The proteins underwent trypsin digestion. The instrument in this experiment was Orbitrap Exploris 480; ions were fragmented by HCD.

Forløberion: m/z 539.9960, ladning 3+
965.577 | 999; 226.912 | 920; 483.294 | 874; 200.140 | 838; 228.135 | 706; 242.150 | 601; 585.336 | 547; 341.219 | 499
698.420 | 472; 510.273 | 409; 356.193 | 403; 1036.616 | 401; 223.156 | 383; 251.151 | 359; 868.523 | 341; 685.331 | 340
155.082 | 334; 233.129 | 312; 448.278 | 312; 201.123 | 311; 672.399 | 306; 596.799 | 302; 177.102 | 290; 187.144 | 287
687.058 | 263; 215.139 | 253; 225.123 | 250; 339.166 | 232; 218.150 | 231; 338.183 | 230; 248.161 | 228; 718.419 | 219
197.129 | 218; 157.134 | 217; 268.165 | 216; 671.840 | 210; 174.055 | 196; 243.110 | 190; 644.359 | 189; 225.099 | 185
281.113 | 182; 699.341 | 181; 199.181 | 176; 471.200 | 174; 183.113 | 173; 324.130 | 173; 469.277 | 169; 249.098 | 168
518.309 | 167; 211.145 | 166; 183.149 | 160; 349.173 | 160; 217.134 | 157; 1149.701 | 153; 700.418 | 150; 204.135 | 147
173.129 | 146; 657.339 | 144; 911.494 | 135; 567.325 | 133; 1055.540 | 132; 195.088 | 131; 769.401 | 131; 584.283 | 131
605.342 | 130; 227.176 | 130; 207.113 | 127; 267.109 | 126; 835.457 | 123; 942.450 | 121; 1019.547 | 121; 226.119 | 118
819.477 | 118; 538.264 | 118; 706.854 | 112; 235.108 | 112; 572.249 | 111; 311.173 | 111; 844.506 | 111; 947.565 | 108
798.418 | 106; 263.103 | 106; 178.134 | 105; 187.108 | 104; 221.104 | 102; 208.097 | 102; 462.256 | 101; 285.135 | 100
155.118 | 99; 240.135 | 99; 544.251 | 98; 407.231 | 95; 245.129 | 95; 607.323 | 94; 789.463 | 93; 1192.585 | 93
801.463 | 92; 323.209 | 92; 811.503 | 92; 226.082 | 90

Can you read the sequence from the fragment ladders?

The 3+ precursor ion, m/z 539.9960, has neutral mass 1616.966 Da.

y series, read from the C-terminus, beginning at water plus a proton (19.018):
y2 248.161: +229.143 = a gap, perhaps K + T
y4 448.278: +200.117 = a gap, perhaps L/I + S, or T + V
y5 585.336: +137.058 = H
y6 698.420: +113.084 = L/I
y7 811.503: +113.083 = L/I
y8 868.523: +57.020 = G
y9 965.577: +97.054 = P
y10 1036.616: +71.039 = A
y11 1149.701: +113.085 = L/I
Taking the last y ion from MH+ leaves 468.27 = an open gap

Start at 1.007 (a proton) and follow the b series from the N-terminus:
b2 242.150: +241.143 = a gap, perhaps L/I + Q
b3 356.193: +114.043 = N
b4 469.277: +113.084 = L/I

From these steps alone: [241.143 Da]NLLAPGLLH[200.117 Da][229.143 Da]. Leu and Ile weigh the same, so both are written L.

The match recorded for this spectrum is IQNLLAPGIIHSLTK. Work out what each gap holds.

Gap 241.143 -> IQ (241.143)
Gap 200.117 -> SL (200.116)
Gap 229.143 -> TK (229.143)
The peptide's calculated mass is 1616.961 Da.

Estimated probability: 0.99
Ion assignments:
- y2, 248.16
- y4, 448.28
- y5, 585.34
- y6, 698.42
- y7, 811.50
- y8, 868.52
- y9, 965.58
- y9++, 483.29
- y10, 1036.62
- y11, 1149.70
- b2, 242.15
- b3, 356.19
- b4, 469.28
- y5-H2O, 567.33
- y9-H2O, 947.57
- b2-NH3, 225.12
- b3-H2O, 338.18
- b3-NH3, 339.17
- b8-H2O, 789.46
- int APG, 226.12
- int PGI, 268.17
- int NLL, 341.22
- int PGIIH, 518.31
- int PGIIHS, 605.34